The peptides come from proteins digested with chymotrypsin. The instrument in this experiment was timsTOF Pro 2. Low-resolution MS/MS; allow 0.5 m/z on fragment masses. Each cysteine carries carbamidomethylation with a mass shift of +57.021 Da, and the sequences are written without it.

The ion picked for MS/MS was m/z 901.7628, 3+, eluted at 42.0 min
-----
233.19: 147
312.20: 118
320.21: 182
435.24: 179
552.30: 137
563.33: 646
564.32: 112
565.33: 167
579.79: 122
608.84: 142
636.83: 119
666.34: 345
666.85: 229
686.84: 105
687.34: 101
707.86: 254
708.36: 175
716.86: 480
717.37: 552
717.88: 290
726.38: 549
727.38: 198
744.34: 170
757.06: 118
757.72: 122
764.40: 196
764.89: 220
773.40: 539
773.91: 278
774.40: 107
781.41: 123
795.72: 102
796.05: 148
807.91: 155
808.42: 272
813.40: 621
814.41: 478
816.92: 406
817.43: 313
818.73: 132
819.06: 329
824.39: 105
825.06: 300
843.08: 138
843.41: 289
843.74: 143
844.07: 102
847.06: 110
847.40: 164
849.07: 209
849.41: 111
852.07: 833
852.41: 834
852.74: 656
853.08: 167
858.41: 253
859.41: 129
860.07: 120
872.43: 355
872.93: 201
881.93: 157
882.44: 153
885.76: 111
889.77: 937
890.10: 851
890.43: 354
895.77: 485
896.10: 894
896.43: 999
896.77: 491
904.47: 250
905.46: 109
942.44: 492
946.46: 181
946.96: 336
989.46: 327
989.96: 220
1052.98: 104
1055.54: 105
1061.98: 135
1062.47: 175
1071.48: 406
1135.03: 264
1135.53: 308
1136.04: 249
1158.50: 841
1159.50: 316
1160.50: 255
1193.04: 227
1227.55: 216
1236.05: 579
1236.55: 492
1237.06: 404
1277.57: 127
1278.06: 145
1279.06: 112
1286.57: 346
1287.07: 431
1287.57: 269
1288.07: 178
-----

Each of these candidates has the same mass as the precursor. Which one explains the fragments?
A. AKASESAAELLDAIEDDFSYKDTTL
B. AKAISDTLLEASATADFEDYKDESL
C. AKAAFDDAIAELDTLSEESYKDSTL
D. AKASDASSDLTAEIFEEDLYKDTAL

C, which is AKAAFDDAIAELDTLSEESYKDSTL.

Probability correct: 99%
Assigned peaks: y2 233.19, y3 320.21, y4 435.24, y5 563.33, y6 726.38, y7 813.40, y8 942.44, y9 1071.48, y10 1158.50, y10 2+ 579.79, y12 2+ 686.84, y13 2+ 744.34, b11 2+ 552.30, b12 2+ 608.84, b13 2+ 666.34, b14 2+ 716.86, b15 2+ 773.40, b16 2+ 816.92, b19 2+ 989.46, b21 2+ 1135.53, b22 2+ 1193.04, b23 2+ 1236.05, b24 2+ 1287.07, b14-H2O 2+ 707.86, b15-H2O 2+ 764.40, b16-H2O 2+ 807.91, b20-H2O 2+ 1061.98, b24-H2O 2+ 1277.57, p-H2O 3+ 896.10, y5 13C 564.32, y6 13C 727.38, y10 13C 1159.50